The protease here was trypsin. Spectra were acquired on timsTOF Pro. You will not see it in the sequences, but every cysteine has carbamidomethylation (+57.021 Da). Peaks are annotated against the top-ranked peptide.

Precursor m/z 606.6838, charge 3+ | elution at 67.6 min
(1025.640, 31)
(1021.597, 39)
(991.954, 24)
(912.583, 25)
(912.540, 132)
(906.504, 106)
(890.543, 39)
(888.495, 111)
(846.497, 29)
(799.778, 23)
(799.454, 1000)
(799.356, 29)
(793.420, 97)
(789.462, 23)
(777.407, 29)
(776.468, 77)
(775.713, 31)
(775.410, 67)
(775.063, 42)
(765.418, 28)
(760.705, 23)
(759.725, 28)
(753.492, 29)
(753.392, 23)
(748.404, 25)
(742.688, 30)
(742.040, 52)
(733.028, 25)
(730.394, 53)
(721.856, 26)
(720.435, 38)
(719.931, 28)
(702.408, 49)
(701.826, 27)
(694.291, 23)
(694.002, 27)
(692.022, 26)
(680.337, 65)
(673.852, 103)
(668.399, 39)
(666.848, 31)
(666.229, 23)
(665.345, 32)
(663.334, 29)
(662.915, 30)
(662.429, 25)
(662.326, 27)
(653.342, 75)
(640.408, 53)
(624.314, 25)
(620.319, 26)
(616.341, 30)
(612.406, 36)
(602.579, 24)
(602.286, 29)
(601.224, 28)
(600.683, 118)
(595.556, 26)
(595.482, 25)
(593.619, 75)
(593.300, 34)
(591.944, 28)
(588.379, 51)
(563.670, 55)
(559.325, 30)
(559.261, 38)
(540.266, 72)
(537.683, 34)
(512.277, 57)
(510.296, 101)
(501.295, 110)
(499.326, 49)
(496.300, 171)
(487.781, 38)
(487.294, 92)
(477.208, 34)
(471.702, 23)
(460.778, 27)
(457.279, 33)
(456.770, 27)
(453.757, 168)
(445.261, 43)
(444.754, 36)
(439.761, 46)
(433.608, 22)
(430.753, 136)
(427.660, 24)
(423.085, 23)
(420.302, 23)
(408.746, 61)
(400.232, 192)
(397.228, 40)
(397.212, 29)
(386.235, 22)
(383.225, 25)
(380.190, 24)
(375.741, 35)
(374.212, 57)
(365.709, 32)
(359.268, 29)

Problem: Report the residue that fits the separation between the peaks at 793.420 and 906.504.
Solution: That is a gap of 113.084, so it matches leucine or isoleucine (L/I) (residue mass 113.084).

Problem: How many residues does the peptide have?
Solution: 16 residues.

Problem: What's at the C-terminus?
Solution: Lysine (K)

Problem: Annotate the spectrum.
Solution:
| m/z | ion |
|---|---|
| 359.268 | y3 |
| 380.190 | b3 |
| 397.212 | b7(2+) |
| 400.232 | y7(2+) |
| 444.754 | b8-H2O(2+) |
| 453.757 | b8(2+) |
| 456.770 | y8(2+) |
| 477.208 | b4-H2O |
| 501.295 | b9-H2O(2+) |
| 510.296 | b9(2+) |
| 540.266 | int. PDDLV |
| 563.670 | y15(3+) |
| 600.683 | p-H2O(3+) |
| 616.341 | b11(2+) |
| 662.326 | b6-H2O |
| 665.345 | b12-NH3(2+) |
| 673.852 | b12(2+) |
| 680.337 | b6 |
| 702.408 | y6 |
| 719.931 | y13(2+) |
| 720.435 | y13(2+) M+1 |
| 730.394 | b13(2+) |
| 775.410 | b7-H2O |
| 776.468 | y14(2+) |
| 793.420 | b7 |
| 799.454 | y7 |
| 888.495 | b8-H2O |
| 906.504 | b8 |
| 912.540 | y8 |
| 1025.640 | y9 |

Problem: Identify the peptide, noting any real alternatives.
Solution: EHIDKGLLLPDDLVLK, 0.99